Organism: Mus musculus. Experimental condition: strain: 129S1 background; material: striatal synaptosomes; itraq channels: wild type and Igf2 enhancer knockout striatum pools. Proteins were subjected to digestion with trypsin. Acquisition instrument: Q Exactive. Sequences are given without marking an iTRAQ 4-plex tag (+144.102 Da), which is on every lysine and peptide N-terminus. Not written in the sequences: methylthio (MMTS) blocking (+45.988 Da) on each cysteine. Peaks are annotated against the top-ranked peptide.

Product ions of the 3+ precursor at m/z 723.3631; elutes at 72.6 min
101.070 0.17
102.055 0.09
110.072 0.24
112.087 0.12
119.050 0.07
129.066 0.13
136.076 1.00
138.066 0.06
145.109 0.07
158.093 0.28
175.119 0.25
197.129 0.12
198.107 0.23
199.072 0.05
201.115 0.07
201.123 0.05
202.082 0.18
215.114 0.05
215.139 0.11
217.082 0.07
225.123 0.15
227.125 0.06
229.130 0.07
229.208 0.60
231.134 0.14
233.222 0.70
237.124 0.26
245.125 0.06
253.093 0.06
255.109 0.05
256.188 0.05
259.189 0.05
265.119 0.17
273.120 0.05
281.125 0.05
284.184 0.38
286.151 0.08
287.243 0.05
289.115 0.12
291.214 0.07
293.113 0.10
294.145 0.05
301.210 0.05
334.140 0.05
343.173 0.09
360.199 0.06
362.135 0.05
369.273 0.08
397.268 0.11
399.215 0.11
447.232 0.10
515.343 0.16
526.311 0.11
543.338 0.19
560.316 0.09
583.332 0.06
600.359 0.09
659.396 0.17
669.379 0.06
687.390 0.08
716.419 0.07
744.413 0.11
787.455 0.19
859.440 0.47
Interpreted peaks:
175.119  y1
360.199  y4
447.232  y5
560.316  y6
301.210  b1
543.338  b3
600.359  b4
687.390  b5
744.413  b6
859.440  b7
158.093  y1-NH3
229.130  y2-NH3
286.151  y3-NH3
343.173  y4-NH3
215.114  y5-H2O(2+)
397.268  b2-NH3
526.311  b3-NH3
583.332  b4-NH3
669.379  b5-H2O
515.343  a3
659.396  a5
716.419  a6
202.082  int. GSG
273.120  int. SGGA
101.070  Imm-Q
102.055  Imm-E
112.087  Imm-R-NH3
136.076  Imm-Y
145.109  intact tag
Match: RIEGSGDQIDTYELSGGAR [near certain]
Elemental formula: C87[13C]3H146N27[15N]O34
Monoisotopic mass: 2167.0627 Da
Precursor mass error: +2.2 ppm
Explained intensity: 48%
Bond coverage: 10 of 18
Protein match: Dynamin-1 (Dnm1, P39053)
Measured neutral mass: 2167.067 Da